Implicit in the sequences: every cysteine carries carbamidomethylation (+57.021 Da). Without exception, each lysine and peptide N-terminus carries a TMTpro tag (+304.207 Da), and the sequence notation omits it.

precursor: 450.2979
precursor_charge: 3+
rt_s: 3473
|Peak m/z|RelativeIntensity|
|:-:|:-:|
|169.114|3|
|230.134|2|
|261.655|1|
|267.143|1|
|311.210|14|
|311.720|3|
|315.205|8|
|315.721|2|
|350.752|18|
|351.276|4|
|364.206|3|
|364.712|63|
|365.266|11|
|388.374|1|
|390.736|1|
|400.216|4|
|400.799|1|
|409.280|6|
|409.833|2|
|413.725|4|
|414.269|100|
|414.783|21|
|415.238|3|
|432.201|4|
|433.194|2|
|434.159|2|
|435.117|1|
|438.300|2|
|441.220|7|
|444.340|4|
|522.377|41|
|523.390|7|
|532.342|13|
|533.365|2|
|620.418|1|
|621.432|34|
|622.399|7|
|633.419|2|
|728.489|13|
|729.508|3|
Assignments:
| m/z | ion |
|---|---|
| 522.377 | y2 |
| 621.432 | y3 |
| 311.210 | y3^2+ |
| 409.280 | y5^2+ |
| 532.342 | b2 |
| 728.489 | b4 |
Top candidate: VQPVVAK
Confidence in the match: 0.98
Chemical formula: C50[13C]14H111N11[15N]4O15
Monoisotopic mass: 1347.8735 Da
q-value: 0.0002
From protein: beta-N-acetylhexosaminidase (KY5_2925c, A0A291Q8Z3)
Residues: 359-365
Precursor neutral mass: 1347.872 Da

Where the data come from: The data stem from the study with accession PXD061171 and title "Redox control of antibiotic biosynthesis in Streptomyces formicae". The sample analysed here came from Streptomyces formicae. The enzyme used for digestion was trypsin. Fragmentation by CID; spectra measured on Orbitrap Eclipse.